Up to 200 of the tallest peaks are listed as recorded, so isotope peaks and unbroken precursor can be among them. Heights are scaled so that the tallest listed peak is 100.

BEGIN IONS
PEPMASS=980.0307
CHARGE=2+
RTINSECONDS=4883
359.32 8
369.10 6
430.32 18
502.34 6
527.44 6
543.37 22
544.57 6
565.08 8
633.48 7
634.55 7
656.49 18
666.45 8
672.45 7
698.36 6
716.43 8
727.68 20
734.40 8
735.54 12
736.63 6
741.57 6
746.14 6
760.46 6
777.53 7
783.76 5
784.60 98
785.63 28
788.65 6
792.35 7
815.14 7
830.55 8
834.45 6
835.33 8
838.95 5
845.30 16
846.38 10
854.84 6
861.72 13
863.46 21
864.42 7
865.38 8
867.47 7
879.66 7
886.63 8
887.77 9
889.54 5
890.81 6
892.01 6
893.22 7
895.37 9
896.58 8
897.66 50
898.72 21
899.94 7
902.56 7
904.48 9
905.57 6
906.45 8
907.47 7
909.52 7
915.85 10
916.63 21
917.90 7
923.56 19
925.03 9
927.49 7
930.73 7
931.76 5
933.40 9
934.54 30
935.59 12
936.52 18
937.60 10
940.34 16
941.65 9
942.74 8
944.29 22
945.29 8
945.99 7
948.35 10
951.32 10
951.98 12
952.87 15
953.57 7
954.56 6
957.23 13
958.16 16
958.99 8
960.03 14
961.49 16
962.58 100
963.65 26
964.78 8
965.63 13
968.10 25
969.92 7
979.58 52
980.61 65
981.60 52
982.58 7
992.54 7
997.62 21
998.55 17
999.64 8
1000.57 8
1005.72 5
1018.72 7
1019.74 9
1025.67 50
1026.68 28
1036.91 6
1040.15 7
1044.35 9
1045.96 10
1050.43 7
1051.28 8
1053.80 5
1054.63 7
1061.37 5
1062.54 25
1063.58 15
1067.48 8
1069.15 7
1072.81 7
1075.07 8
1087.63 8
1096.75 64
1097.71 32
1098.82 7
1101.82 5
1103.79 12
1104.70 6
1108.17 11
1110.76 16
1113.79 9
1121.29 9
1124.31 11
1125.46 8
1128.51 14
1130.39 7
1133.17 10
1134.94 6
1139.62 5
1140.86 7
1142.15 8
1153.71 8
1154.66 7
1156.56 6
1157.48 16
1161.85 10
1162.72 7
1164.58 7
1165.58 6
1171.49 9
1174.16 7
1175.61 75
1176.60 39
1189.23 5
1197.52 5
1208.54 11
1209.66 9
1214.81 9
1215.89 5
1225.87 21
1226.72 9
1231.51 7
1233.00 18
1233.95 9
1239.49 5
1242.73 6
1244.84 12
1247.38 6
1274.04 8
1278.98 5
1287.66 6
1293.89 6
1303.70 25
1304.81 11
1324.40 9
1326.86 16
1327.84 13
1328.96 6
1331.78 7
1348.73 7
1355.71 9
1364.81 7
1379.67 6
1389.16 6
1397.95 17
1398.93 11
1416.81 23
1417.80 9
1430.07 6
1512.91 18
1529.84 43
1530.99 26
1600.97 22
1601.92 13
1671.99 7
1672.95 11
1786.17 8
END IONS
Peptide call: AVFEDATEAQIGALLAALR
Confidence: very high
Elemental formula: C87H143N23O28 | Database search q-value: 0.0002 | From protein: Anthranilate phosphoribosyltransferase (trpD, P52562) | Location: 25-43 | Species: Haloferax volcanii | Measured neutral mass: 1958.047 Da | Residues whose order the peaks leave open: A1-E4, L18-R19
Annotated peaks:
y8 784.60
b11 1175.61
y11 1096.75
y10 1025.67
y9 897.66
b15 1529.84
b11 13C 1176.60
y11 13C 1097.71
b9 934.54
y10 13C 1026.68
y8 13C 785.63
b15 13C 1530.99
b13 1303.70
b10 1062.54
b14 1416.81
b16 1600.97
y5 543.37
y12 1225.87
b8 863.46
y9 13C 898.72
y7 727.68
y6 656.49
y4 430.32
y15 1512.91
y14 1397.95
y13 1326.86
b10 13C 1063.58
b16 13C 1601.92
y13 13C 1327.84
b9 13C 935.59
y14 13C 1398.93
b13 13C 1304.81
b14 13C 1417.80
y12 13C 1226.72
b7-H2O 716.43
b7 734.40
y3 359.32
b8 13C 864.42
y9-H2O 879.66
b6 633.48
b17 1671.99
y5 13C 544.57

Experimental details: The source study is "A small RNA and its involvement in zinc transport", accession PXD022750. The sample was taken from Haloferax volcanii. Sample details: strain: H66; genotype: wild type; material: cells; extract: cytosolic fraction; medium: Hv-Ca medium with uracil; time: exponential phase (OD650 0.6-0.74). Protease: trypsin. Instrument: LTQ Orbitrap Velos; fragmentation: CID. Low-resolution MS/MS; allow 0.5 m/z on fragment masses.